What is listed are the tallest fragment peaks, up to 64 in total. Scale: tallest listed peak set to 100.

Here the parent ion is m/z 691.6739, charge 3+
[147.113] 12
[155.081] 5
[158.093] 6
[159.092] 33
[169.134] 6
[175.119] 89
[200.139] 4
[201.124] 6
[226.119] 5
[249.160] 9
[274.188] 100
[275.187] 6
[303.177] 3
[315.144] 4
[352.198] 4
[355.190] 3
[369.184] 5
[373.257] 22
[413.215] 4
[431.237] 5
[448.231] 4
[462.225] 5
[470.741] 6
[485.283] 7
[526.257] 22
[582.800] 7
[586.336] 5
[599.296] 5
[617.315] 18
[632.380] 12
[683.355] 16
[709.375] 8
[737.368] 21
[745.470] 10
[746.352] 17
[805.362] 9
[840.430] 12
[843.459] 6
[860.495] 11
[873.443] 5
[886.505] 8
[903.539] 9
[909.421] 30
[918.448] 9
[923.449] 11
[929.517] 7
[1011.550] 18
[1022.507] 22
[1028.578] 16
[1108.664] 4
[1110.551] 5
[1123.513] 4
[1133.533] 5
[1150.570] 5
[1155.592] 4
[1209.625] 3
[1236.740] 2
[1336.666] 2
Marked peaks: y(1)-NH3 158.093 | Imm-W 159.092 | y(1) 175.119 | internal-TV 201.124 | y(2) 303.177 | internal-WQ 315.144 | b(7) 2+ 369.184 | y(3) 431.237 | b(8) 2+ 462.225 | b(9) 2+ 526.257 | b(10) 2+ 582.800 | y(4) 617.315 | a(7) 709.375 | b(7) 737.368 | y(5) 746.352 | y(6) 909.421 | b(8) 923.449 | y(7) 1022.507 | y(8)-NH3 1133.533 | y(8) 1150.570
Possible sequences:
- AHRDGTVWQLYEWQQR | high
Elemental formula: C93H133N29O26; Precursor error: +1.1 ppm; Bonds covered: 9 of 15; Taxon: Mus musculus; Residues the ladder does not order: A1-V7

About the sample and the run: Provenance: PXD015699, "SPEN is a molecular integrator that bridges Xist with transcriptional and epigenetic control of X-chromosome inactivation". Sample organism: Mus musculus. Digestion of the proteins employed trypsin. The mass spectrometer used was Q Exactive HF-X, with HCD as the fragmentation method.